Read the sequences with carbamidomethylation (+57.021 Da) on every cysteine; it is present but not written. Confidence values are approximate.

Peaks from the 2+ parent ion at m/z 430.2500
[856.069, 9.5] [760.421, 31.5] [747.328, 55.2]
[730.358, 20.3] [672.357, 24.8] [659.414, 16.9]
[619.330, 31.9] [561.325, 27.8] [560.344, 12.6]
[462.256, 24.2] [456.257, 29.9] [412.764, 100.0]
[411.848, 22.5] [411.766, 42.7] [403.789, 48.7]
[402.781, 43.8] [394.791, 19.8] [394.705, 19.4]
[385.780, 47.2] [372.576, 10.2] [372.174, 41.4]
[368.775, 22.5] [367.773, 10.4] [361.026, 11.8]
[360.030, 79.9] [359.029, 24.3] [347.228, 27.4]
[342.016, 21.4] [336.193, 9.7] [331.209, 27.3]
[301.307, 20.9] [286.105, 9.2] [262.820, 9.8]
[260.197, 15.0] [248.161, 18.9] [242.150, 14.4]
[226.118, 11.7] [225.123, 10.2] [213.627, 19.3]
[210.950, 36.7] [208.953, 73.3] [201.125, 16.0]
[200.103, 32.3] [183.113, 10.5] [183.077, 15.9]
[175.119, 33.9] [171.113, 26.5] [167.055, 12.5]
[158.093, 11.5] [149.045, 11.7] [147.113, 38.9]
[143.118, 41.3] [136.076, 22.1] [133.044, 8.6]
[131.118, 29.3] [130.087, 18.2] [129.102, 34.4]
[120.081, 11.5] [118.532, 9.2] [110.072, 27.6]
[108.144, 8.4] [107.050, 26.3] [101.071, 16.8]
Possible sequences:
- VAQVDSLK (prob. 0.99)
Theoretical neutral mass: 858.4811 Da | Precursor error: +5.1 ppm | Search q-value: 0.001 | Measured neutral mass: 858.485 Da
Identified fragments: {"147.113": "y1 +K", "260.197": "y2 +L", "347.228": "y3 +S", "462.256": "y4 +D", "561.325": "y5 +V", "760.421": "y7 +AQ", "171.113": "b2 +VA", "129.102": "y1-18", "130.087": "y1-17", "672.357": "y6-17", "336.193": "y6-18^2", "143.118": "a2", "101.071": "imm. Q"}

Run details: Organism(s): Homo sapiens. Experimental condition: material: articular cartilage; clinical group: normal (Collins grade 0-1); treatment: no treatment; time: 21 days culture; medium: low-glucose phenol red-free DMEM. Digestion: trypsin. MS instrument: Q Exactive HF-X | fragmentation: HCD.